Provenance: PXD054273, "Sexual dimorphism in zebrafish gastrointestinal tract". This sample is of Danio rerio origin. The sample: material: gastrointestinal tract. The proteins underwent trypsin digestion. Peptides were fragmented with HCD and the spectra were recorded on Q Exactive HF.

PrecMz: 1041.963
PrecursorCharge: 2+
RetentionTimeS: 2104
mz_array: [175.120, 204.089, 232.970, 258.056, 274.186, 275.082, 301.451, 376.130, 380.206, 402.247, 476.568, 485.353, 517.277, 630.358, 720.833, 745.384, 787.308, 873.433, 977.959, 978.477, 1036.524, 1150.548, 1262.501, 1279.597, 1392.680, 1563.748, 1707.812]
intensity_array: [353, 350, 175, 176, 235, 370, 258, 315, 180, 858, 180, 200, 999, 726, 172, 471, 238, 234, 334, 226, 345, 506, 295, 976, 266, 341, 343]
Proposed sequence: C[Carbamidomethyl]NTGSGNIENYQDIN[Deamidated]QVR (95%)
Mods: carbamidomethylation on C1 and deamidation on N15 | Molecular formula: C83H131N27O34S | Theoretical neutral mass: 2081.9072 Da | Bonds covered: 14 of 17 | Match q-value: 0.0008 | Species: Danio rerio | Precursor neutral mass: 2081.911 Da | Order not fixed by the main ion series: C1-N2, G4-S5, G6-N7
Interpreted peaks: 175.12 -> y1, 258.06 -> b2-NH3, 274.19 -> y2, 275.08 -> b2, 376.13 -> b3, 402.25 -> y3, 517.28 -> y4, 630.36 -> y5, 745.38 -> y6, 787.31 -> b8-NH3, 873.43 -> y7, 1036.52 -> y8, 1150.55 -> y9, 1279.60 -> y10, 1392.68 -> y11, 1563.75 -> y13, 1707.81 -> y15